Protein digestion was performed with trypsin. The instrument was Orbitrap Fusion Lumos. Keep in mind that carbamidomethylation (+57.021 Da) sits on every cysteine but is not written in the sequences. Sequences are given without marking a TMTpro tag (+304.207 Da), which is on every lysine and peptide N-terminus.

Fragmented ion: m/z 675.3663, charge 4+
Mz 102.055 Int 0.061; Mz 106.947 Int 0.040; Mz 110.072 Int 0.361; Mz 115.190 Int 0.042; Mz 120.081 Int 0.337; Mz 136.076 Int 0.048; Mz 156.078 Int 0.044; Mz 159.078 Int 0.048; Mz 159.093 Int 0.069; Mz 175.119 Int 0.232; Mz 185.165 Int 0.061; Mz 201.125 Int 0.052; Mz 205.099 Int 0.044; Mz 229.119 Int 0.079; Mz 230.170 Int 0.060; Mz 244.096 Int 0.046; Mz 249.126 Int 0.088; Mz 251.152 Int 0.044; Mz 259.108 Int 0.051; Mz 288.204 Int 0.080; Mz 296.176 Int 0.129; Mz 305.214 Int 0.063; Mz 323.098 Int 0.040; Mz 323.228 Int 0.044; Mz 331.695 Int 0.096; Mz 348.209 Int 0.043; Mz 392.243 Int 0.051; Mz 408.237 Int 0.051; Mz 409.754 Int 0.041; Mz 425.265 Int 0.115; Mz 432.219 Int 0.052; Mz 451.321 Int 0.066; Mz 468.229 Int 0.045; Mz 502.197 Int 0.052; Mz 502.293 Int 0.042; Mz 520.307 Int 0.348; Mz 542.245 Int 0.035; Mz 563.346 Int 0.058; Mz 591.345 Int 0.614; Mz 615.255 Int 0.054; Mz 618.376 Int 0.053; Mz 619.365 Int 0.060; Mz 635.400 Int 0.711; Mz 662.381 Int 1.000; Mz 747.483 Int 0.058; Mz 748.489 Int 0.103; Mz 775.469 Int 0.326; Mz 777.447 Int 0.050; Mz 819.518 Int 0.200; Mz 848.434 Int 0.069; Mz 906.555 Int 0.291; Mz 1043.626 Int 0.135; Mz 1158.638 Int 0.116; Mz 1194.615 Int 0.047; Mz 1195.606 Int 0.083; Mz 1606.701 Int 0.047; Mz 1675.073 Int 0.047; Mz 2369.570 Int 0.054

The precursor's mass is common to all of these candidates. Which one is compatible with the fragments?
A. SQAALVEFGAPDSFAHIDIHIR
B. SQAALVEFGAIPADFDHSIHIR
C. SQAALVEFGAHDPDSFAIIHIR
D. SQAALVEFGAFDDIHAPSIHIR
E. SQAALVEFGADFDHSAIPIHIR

E
Matching the b and y ions to the spectrum gives 9 for A, 9 for B, 9 for C, 11 for D and 15 for E.

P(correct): 99%
Peak annotations:
mz,ion
175.119,y1
288.204,y2
425.265,y3
635.400,y5
748.489,y6
819.518,y7
906.555,y8
1043.626,y9
1158.638,y10
848.434,y15 2+
392.243,b1
520.307,b2
591.345,b3
662.381,b4
775.469,b5
408.237,y3-NH3
618.376,y5-NH3
502.293,b2-H2O
563.346,a3
159.078,int(SA)
201.125,int(VE-CO)
205.099,int(FG)
229.119,int(VE)
251.152,int(IH)
102.055,immonium E
110.072,immonium H
120.081,immonium F
305.214,cleaved tag